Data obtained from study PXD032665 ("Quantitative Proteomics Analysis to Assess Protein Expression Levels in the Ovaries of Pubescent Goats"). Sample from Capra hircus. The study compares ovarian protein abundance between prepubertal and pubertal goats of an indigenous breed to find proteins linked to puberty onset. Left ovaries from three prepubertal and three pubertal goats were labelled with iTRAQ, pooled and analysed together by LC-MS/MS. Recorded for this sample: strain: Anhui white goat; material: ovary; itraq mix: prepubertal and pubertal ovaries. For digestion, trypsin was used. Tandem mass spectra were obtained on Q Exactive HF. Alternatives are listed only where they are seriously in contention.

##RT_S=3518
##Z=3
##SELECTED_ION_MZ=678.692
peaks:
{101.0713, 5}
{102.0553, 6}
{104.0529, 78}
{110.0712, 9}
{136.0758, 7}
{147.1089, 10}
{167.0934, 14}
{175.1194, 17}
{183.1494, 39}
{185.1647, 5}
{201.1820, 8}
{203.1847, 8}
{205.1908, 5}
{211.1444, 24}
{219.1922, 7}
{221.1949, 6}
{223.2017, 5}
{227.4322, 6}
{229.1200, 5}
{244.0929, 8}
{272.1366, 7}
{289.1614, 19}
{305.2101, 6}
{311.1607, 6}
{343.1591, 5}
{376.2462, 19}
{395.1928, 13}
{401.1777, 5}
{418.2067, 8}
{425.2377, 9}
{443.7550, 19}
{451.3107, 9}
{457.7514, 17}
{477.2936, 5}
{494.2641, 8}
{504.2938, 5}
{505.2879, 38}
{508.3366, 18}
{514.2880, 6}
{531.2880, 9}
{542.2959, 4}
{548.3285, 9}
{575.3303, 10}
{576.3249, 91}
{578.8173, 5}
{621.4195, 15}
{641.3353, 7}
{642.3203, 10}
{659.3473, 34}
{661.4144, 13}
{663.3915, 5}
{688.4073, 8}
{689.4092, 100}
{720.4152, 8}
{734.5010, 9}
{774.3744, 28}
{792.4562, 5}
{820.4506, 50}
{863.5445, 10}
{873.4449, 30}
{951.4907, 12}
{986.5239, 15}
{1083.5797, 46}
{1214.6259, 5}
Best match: [iTRAQ8plex]-AEALMMPLVDQLENR
Certainty: near certain
Calculated monoisotopic mass: 2033.0592 Da
Matched intensity: 74%
Bond coverage: 14 of 14
Observed mass: 2033.054 Da
Peaks accounted for:
101.0713,imm Q
102.0553,imm E
104.0529,imm M
175.1194,y1
183.1494,internal PL-CO
211.1444,internal PL
244.0929,internal DQ
272.1366,y2-NH3
289.1614,y2
305.2101,cleaved tag
343.1591,internal VDQ
376.2462,b1
401.1777,y3-NH3
418.2067,y3
425.2377,internal PLVD
477.2936,a2
505.2879,b2
531.2880,y4
542.2959,y9^2+
548.3285,a3
576.3249,b3
641.3353,y5-H2O
642.3203,y5-NH3
659.3473,y5
661.4144,a4
689.4092,b4
774.3744,y6
792.4562,a5
820.4506,b5
873.4449,y7
951.4907,b6
986.5239,y8
1083.5797,y9
1214.6259,y10